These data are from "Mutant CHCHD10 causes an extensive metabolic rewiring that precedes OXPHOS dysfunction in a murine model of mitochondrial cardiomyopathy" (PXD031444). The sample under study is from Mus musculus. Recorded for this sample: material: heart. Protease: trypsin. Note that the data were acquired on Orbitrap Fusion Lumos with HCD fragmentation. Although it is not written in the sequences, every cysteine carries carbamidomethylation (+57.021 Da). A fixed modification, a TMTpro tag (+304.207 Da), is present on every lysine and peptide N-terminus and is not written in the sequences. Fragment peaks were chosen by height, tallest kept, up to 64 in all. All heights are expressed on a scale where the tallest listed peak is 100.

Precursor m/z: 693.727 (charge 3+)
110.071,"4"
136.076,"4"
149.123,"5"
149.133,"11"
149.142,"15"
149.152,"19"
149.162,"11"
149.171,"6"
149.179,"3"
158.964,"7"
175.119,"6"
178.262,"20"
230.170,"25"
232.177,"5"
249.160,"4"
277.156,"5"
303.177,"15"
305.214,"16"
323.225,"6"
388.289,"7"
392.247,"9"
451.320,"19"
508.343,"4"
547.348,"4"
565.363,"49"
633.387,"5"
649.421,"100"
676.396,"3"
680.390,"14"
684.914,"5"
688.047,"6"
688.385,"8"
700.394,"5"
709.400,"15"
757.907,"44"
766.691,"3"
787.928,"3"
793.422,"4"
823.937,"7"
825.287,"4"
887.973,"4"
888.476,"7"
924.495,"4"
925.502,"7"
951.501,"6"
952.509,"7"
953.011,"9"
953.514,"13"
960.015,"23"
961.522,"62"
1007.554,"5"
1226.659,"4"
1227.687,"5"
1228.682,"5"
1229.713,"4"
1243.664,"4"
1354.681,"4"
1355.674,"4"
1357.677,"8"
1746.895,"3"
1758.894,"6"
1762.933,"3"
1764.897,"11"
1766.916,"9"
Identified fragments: y1 +K 451.320 | y2 +G 508.343 | y3 +G 565.363 | y4 +N[Deamidated] 680.390 | y11 2+ 787.928 | b1 +S 392.247 | b3 +IQ 633.387 | b4 +C 793.422 | b6 +LT 1007.554 | b9 2+ +VHR 700.394 | b10 2+ +N[Deamidated] 757.907 | b8-NH3 1226.659 | precursor-NH3 3+ 688.047 | Imm-H 110.071 | tag ion 305.214 | precursor-NH3 3+ isotope 688.385
Assignment: SIQCLTVHRN[Deamidated]GGK [very strong, 99%]
Modified residues: deamidation on N10
Formula: C76[13C]14H153N23[15N]4O26S
Matched intensity: 27%
Bonds covered: 9 of 12
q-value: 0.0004
Organism: Mus musculus
Measured neutral mass: 2078.159 Da